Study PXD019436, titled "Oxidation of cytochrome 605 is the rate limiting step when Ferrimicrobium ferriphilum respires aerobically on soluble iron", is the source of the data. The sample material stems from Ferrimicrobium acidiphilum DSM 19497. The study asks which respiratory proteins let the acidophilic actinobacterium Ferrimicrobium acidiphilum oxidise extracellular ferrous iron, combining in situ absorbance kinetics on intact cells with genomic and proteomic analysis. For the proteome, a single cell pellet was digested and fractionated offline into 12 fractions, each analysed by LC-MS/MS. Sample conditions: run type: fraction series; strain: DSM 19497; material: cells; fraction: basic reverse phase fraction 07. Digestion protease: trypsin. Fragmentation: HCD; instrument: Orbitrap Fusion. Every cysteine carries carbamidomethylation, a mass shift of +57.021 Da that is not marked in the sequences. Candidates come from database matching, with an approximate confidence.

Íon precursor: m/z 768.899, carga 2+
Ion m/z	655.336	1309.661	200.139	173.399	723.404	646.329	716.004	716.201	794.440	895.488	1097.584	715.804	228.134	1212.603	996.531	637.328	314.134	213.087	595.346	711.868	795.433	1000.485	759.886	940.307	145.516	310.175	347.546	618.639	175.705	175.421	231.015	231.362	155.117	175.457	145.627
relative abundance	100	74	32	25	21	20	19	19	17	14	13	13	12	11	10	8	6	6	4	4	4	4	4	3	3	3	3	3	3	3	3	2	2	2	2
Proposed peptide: not identified
Measured neutral mass: 1535.783 Da